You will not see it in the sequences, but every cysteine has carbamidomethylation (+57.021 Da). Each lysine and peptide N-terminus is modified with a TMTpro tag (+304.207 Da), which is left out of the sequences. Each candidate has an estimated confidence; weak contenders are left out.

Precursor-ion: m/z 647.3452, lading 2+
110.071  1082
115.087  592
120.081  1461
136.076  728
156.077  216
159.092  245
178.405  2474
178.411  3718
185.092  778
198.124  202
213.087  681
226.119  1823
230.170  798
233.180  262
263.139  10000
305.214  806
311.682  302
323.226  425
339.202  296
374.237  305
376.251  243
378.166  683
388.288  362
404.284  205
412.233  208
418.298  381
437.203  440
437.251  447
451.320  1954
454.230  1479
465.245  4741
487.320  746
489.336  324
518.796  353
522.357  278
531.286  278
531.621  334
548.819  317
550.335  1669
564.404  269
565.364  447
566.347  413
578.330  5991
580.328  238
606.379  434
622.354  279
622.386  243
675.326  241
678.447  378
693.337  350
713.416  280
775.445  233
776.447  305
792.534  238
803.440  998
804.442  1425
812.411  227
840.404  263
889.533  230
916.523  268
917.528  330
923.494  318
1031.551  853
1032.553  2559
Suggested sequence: CIPQLDPF
Probability correct: 0.95
Mods: only the fixed ones | Molecular formula: C53[13C]7H93N11[15N]2O16S | Error: -0.1 ppm | Bonds covered: 5 of 7 | Protein: Zinc finger protein 217 (ZNF217, O75362) | Organism: Homo sapiens | Termini: one end was not made by the enzyme | Order not fixed by the main ion series: P3-Q4, P7-F8
Assigned peaks: 263.139 [y2+], 578.330 [b2+], 465.245 [b1+], 226.119 [int PQ], 550.335 [a2+], 454.230 [int PQLD], 120.081 [immonium F], 803.440 [b4+], 1031.551 [b6+], 305.214 [intact tag], 185.092 [int DP-CO], 378.166 [y3+], 213.087 [int DP], 437.251 [a1+], 339.202 [int IPQ], 916.523 [b5+], 775.445 [a4+], 198.124 [int PQ-CO]

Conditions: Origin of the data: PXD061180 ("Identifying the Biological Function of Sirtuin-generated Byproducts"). The specimen is from Homo sapiens. Sample details: strain: HCT116; material: cell lysate; extract: soluble fraction after 48-58 °C heat gradient; multiplexed treatments: water control, O-acetyl-ADP-ribose, ADP-ribose, nicotinamide, NAD, AMP (1 mM each). Protease for the digest: trypsin. Spectra from Orbitrap Fusion Lumos, fragmentation method HCD.